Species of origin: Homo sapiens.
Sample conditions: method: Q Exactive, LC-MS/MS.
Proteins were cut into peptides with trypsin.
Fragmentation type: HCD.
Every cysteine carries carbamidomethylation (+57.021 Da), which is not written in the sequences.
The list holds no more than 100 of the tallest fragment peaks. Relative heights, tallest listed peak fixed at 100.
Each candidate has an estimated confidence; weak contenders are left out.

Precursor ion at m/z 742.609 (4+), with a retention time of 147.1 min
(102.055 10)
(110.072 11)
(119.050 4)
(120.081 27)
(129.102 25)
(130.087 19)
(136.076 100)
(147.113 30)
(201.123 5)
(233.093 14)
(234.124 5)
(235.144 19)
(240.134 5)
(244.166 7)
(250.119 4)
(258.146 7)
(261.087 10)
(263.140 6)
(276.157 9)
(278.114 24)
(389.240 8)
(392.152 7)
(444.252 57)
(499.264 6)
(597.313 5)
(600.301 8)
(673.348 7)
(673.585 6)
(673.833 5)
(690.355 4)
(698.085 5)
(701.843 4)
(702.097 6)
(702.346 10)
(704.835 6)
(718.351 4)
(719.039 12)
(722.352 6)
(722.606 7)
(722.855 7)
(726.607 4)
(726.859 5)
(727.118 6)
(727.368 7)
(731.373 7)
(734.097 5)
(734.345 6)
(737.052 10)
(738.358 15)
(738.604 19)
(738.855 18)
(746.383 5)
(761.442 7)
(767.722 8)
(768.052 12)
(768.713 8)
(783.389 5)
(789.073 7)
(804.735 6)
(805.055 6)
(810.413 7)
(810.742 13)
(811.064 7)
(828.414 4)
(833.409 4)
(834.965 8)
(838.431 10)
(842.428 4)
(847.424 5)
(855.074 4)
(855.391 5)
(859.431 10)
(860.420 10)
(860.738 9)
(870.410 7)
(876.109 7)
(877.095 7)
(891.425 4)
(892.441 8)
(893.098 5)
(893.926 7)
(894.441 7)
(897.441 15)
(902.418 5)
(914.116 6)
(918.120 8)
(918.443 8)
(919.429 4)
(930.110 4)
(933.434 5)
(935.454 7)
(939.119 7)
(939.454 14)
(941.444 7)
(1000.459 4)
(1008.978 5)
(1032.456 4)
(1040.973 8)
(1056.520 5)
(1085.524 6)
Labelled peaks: 102.055 immonium E, 110.072 immonium H, 120.081 immonium F, 129.102 y1-H2O+, 130.087 y1-NH3+, 136.076 immonium Y, 147.113 y1+, 250.119 a2+, 258.146 y2-H2O+, 261.087 b2-NH3+, 276.157 y2+, 278.114 b2+, 389.240 y3+, 392.152 b3+, 444.252 y7++, 499.264 int NDLR, 600.301 y5-H2O+, 701.843 y22++++, 702.097 y22++++ 13C, 702.346 y22++++ 13C2, 726.607 parent-CH4SO++++, 726.859 parent-CH4SO++++ 13C, 738.358 parent-NH3++++, 738.604 parent-NH3++++ 13C, 738.855 parent-NH3++++ 13C2, 767.722 y18+++, 768.052 y18+++ 13C, 810.413 y19+++, 810.742 y19+++ 13C, 859.431 y20+++, 897.441 y21+++, 935.454 y22+++, 1000.459 b8-CH4SO+, 1032.456 b16-NH3++, 1040.973 b16++
Proposed peptides:
1) YNNFQM[Oxidation]HLDRQQFLNDLRNDIEK: 90%
Mods: oxidation on M6 | Elemental formula: C128H195N39O41S | Monoisotopic mass: 2966.4093 Da | Intensity explained: 55% | Cleavages seen: 9 of 22 | Protein match: Protein transport protein Sec24D (SEC24D, O94855) | Residues: 661-683 | Neutral mass: 2966.407 Da